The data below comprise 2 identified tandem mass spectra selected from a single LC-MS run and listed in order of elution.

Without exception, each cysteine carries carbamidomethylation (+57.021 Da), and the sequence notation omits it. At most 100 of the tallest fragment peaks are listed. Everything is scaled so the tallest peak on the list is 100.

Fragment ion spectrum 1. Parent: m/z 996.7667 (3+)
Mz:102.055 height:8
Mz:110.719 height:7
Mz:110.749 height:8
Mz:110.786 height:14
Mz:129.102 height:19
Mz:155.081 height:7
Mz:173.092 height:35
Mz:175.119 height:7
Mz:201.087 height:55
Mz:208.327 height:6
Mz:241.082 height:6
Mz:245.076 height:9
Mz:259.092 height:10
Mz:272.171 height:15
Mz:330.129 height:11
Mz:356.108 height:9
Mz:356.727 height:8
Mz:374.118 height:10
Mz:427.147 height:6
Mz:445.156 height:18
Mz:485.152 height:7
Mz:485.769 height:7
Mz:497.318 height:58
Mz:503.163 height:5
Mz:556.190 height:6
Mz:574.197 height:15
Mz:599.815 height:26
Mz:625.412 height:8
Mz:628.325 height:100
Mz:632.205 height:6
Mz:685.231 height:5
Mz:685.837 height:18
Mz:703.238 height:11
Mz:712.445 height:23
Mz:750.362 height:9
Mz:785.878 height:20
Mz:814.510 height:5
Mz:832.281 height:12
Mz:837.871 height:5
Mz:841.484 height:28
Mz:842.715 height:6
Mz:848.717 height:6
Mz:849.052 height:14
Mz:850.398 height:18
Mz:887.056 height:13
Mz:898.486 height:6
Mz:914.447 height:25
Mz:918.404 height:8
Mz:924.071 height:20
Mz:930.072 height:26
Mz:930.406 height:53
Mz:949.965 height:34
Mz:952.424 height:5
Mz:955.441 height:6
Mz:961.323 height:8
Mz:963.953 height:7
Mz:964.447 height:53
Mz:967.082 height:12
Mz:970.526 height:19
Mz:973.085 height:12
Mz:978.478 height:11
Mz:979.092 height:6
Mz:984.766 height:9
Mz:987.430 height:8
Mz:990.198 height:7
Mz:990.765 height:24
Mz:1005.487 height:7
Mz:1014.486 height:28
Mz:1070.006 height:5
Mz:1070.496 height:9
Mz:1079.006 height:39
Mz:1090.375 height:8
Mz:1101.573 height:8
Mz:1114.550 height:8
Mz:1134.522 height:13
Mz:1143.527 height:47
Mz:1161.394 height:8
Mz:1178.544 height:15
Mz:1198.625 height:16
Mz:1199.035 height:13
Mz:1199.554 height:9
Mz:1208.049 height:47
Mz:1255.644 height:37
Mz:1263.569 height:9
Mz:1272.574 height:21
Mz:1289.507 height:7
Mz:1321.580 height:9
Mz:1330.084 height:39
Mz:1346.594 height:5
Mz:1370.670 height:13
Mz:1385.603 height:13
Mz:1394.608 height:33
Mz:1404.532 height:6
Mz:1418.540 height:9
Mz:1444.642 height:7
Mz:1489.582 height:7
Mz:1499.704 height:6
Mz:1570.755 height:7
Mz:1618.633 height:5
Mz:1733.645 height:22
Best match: AEEDEEEEEAKEAEDGPMEESKPKPR, 0.99
Backbone bonds with an ion: 24 of 25
Peak assignments: y11++ 628.325; y4 497.318; b2 201.087; y24+++ iso1 930.406; y20++ 1143.527; y21++ 1208.049; y19++ 1079.006; y23++ 1330.084; y11 1255.644; a2 173.092; y17++ 949.965; y24++ 1394.608; y18++ 1014.486; y7 841.484; y24+++ 930.072; y10++ 599.815; y16++ 914.447; precursor-H2O+++ 990.765; y6 712.445; b15 1733.645; y22++ 1272.574; y14++ 785.878; y8 970.526; y15++ 850.398; b4 445.156; y12++ 685.837; y10 1198.625; y2 272.171; b5 574.197; y24-H2O++ 1385.603; y21-H2O++ 1199.035; y23+++ 887.056; y12 1370.670; y20-H2O++ 1134.522; b7 832.281; y25+++ 973.085; b6 703.238; b3 330.129; int(EE) 259.092; int(EED) 374.118; int(ED) 245.076; y23-NH3++ 1321.580; int(EED-H2O) 356.108; y19-NH3++ 1070.496; y22-H2O++ 1263.569; b12 1418.540; y13++ 750.362; E immonium 102.055; b8 961.323; y5 625.412; b10 1161.394; y9 1101.573; y6++ 356.727; b9 1090.375; y18-H2O++ 1005.487; int(GP) 155.081; y8++ 485.769; y1 175.119; y14 1570.755; b13 1489.582; b11 1289.507; int(EE-H2O) 241.082; b5-H2O 556.190; b4-H2O 427.147; y13 1499.704; int(EEDE) 503.163; b6-H2O 685.231; b14 1618.633; y19-H2O++ 1070.006

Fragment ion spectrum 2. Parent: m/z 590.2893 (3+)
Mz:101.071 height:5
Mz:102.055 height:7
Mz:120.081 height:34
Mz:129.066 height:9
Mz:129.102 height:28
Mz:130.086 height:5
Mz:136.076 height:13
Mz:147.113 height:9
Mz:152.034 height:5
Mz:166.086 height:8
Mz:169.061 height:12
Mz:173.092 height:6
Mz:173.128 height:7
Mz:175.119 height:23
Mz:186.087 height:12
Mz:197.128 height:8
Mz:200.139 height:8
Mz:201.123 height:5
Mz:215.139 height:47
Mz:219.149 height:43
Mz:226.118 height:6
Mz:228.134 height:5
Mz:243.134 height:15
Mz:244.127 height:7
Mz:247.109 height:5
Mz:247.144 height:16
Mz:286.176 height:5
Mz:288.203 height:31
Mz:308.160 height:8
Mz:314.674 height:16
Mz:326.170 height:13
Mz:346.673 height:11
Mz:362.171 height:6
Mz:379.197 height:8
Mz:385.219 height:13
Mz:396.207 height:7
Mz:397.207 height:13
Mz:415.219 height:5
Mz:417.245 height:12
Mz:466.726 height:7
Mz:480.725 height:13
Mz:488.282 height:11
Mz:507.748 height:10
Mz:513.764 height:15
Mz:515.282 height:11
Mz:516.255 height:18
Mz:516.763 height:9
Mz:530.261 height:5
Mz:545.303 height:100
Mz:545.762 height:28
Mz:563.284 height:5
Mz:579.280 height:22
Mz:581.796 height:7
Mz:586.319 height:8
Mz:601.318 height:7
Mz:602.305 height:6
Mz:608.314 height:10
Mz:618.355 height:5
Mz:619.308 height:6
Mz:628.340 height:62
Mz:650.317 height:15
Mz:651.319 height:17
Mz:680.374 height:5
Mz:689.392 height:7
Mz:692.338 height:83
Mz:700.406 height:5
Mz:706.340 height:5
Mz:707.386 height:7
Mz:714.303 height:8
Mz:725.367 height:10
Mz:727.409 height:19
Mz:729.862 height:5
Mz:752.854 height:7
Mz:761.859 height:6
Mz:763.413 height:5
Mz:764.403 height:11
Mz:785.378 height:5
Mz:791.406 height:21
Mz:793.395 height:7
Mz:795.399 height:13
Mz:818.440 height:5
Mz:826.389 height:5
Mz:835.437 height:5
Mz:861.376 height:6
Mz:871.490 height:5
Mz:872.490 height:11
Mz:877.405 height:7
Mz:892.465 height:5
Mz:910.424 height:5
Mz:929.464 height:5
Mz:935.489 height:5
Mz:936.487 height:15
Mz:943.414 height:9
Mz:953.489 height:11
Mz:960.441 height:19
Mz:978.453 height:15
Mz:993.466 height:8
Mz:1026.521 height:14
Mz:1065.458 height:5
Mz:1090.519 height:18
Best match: VFDKESNGTVM(+15.99)GAELR, 0.99
Backbone bonds with an ion: 12 of 15
Peak assignments: y5 545.303; y6 692.338; y6-CH4SO 628.340; a2 219.149; F immonium 120.081; y2 288.203; y1 175.119; y7 791.406; b9-H2O 960.441; y7-CH4SO 727.409; b2 247.144; y6-CH4SO++ 314.674; b9 978.453; b9-H2O++ 480.725; y3 417.245; y6++ 346.673; y4 488.282; b8 877.405; E immonium 102.055; y7++ 396.207; y9-NH3++ 466.726; y14-H2O++ 752.854; b5 619.308; y14++ 761.859; b3 362.171; y14-CH4SO++ 729.862; b10-H2O++ 530.261; y15-H2O++ 826.389; b6 706.340
Probable second peptide in the scan: EITALAPSTM(+15.99)K (2+, m/z 589.31): y1 147.113; b2 243.134; b4 415.219; y5 579.280; y6 650.317; y9 935.489

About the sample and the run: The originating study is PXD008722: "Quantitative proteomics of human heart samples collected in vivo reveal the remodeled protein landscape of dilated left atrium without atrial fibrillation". Sample organism: Homo sapiens. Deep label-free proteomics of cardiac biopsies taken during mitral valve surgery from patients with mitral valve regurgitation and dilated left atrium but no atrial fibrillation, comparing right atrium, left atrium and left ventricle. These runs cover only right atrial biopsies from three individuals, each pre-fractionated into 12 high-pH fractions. Experimental condition: material: right atrium biopsy; clinical group: mitral valve regurgitation; fraction: 4. enzyme=trypsin. How were the spectra acquired? On Q Exactive, using HCD.